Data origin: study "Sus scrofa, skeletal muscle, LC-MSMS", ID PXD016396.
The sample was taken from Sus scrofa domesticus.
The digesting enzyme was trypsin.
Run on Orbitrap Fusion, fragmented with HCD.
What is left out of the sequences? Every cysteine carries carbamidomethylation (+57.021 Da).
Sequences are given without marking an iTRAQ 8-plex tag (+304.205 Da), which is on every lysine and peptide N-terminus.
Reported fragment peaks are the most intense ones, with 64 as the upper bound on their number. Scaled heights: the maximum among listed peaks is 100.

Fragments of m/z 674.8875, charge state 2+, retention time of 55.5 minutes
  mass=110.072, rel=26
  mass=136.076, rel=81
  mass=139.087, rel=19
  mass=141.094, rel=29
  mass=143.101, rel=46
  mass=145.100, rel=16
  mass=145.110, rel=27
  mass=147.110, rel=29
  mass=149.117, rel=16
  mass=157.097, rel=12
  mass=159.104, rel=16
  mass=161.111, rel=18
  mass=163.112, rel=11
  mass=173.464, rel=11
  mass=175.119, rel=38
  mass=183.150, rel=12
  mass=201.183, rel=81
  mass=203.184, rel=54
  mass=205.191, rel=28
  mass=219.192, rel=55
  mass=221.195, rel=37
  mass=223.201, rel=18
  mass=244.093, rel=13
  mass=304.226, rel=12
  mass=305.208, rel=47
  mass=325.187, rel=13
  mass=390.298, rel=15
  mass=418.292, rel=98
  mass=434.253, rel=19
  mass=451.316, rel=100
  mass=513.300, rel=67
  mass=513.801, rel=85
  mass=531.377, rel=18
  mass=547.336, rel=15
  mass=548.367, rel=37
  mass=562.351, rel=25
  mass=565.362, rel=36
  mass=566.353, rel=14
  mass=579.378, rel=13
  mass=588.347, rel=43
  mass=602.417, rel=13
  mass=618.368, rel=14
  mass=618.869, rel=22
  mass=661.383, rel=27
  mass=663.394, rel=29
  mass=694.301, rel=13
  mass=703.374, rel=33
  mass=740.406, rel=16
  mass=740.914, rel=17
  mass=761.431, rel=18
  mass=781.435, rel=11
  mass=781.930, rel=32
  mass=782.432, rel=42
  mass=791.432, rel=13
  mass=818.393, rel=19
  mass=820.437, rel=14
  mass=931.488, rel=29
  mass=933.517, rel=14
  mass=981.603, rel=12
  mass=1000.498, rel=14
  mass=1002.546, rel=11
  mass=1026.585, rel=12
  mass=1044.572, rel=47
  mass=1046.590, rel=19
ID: LIN(deam)DLTAQR
Assignment confidence: 98%
Matched intensity: 18% | Backbone bonds with an ion: 6 of 8 | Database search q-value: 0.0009 | Observed mass: 1347.760 Da
Peak identities: {"b1": 418.292, "y5": 588.347, "y1": 175.119, "y6": 703.374, "y8": 931.488, "b7": 1046.590, "y7": 818.393, "b4": 761.431, "b2": 531.377, "a1": 390.298}